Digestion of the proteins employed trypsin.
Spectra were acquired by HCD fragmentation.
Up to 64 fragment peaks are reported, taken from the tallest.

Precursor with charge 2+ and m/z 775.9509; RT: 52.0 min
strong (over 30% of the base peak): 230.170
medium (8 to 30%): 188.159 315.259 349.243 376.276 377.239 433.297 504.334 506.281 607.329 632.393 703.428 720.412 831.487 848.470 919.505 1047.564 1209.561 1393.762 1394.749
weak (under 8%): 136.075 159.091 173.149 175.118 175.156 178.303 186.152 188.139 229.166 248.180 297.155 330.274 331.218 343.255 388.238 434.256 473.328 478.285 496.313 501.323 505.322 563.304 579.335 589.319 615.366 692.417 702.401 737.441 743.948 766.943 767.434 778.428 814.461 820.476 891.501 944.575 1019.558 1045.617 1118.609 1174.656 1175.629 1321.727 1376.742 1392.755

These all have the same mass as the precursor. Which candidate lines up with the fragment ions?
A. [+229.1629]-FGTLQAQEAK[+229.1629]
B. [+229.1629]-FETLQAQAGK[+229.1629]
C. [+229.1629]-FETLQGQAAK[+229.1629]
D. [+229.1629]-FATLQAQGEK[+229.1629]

B fits best.

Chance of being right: 0.99
Assignments: y1 +K[+229.1629] at 376.276 | y2 +G at 433.297 | y3 +A at 504.334 | y4 +Q at 632.393 | y5 +A at 703.428 | y6 +Q at 831.487 | y7 +L at 944.575 | y8 +T at 1045.617 | y9 +E at 1174.656 | b1 +[+229.1629]-F at 377.239 | b2 +E at 506.281 | b3 +T at 607.329 | b4 +L at 720.412 | b5 +Q at 848.470 | b6 +A at 919.505 | b7 +Q at 1047.564 | b8 +A at 1118.609 | b9 +G at 1175.629 | y4-NH3 at 615.366 | y6-NH3 at 814.461 | b3-H2O at 589.319 | b4-H2O at 702.401 | a1 at 349.243 | a2 at 478.285 | a3 at 579.335 | a4 at 692.417 | a5 at 820.476 | precursor-H2O²⁺ at 766.943 | precursor-NH3²⁺ at 767.434 | whole tag at 230.170